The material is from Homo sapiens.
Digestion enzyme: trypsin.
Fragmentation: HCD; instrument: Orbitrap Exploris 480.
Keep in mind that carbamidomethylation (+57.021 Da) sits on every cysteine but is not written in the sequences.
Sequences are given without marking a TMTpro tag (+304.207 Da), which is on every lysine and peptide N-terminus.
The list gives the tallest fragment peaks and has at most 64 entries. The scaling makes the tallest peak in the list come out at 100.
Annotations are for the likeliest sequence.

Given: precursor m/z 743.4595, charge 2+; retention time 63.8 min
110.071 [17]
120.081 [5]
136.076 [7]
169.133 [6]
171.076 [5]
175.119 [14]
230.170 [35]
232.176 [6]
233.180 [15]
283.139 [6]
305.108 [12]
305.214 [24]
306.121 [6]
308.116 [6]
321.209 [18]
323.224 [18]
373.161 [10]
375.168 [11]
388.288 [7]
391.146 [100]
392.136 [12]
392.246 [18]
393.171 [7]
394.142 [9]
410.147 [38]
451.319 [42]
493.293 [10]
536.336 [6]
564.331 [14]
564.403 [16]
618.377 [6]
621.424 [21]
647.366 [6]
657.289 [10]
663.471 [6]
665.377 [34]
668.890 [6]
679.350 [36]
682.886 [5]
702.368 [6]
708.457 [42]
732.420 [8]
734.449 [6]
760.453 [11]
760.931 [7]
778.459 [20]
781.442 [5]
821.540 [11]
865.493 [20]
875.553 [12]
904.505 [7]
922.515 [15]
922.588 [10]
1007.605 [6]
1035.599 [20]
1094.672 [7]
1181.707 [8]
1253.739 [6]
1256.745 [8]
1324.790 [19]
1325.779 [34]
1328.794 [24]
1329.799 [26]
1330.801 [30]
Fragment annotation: 451.319 [y1]; 564.403 [y2]; 621.424 [y3]; 708.457 [y4]; 821.540 [y5]; 922.588 [y6]; 1094.672 [y8]; 392.246 [b1]; 493.293 [b2]; 564.331 [b3]; 665.377 [b4]; 778.459 [b5]; 865.493 [b6]; 922.515 [b7]; 1035.599 [b8]; 647.366 [b4-H2O]; 760.453 [b5-H2O]; 904.505 [b7-H2O]; 536.336 [a3]; 1007.605 [a8]; 734.449 [parent-H2O++]; 305.214 [whole tag]
Suggested sequence: STATISGLK (99%)
Mods: only the fixed ones
Calculated mass: 1484.9059 Da
Precursor mass error: -1.0 ppm
Explained intensity: 37%
Backbone bonds with an ion: 8 of 8
From protein: Fibronectin (FN1, P02751)
Protein positions: 1592-1600
Neutral mass: 1484.904 Da
Stretches of unproven order: none